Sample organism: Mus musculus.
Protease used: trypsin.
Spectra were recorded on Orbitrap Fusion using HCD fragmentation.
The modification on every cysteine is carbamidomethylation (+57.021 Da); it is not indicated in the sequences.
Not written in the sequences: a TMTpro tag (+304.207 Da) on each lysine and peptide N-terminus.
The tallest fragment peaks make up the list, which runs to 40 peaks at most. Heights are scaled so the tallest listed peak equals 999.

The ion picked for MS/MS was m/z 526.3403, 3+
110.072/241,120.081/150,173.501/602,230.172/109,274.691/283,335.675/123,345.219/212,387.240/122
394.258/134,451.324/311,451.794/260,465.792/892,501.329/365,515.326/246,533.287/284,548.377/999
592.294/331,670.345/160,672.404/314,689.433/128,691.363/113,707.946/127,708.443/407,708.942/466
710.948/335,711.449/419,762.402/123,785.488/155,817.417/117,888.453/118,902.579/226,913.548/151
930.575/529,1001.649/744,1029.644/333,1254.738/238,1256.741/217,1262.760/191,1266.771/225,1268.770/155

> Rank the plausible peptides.
RVEIQVPK, 95%

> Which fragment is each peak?
274.691 → y2^2
345.219 → b3^2
451.324 → y1
465.792 → b5^2
515.326 → b6^2
548.377 → y2
672.404 → b3-17
689.433 → b3
785.488 → b4-17
902.579 → a5
913.548 → b5-17
930.575 → b5
1001.649 → a6
1029.644 → b6

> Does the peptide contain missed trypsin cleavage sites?
No cut occurred after R1, so the count is 1.

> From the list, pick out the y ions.
y1 and y2.

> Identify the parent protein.
Septin-9 (Septin9, Q80UG5), residues 188 to 195.